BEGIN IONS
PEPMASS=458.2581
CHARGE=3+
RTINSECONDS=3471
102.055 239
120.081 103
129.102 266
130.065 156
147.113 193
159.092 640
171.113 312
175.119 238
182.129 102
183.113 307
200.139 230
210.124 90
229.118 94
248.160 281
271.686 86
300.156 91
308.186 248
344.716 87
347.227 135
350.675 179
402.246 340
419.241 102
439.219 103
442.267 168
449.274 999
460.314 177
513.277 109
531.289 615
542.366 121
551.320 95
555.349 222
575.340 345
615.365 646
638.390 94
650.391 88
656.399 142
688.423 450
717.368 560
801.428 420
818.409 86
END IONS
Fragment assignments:
y1: 175.119
y3: 402.246
y4: 531.289
y5: 717.368
y6: 818.409
b4: 442.267
b5: 555.349
b6: 656.399
y4-H2O: 513.277
y5-NH3++: 350.675
b6-H2O: 638.390
imm. E: 102.055
imm. W: 159.092
Suggested sequence: KIAEITWEQVR (prob. 0.95)
Elemental formula: C62H101N17O18 | Intensity explained: 36% | Species: Bacteroides intestinalis
Further peaks fit a co-eluting peptide: IGEPVLMR [z=2] - b2 171.113, b3 300.156, y3 419.241, y5 615.365, y7 801.428

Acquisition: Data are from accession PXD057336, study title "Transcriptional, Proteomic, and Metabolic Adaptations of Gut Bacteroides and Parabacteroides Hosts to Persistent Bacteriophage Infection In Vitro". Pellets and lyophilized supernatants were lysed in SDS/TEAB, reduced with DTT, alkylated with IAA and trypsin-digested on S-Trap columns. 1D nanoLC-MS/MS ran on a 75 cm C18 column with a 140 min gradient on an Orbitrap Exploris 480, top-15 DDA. Digestion: trypsin. Instrument: Orbitrap Exploris 480 (fragmentation by HCD).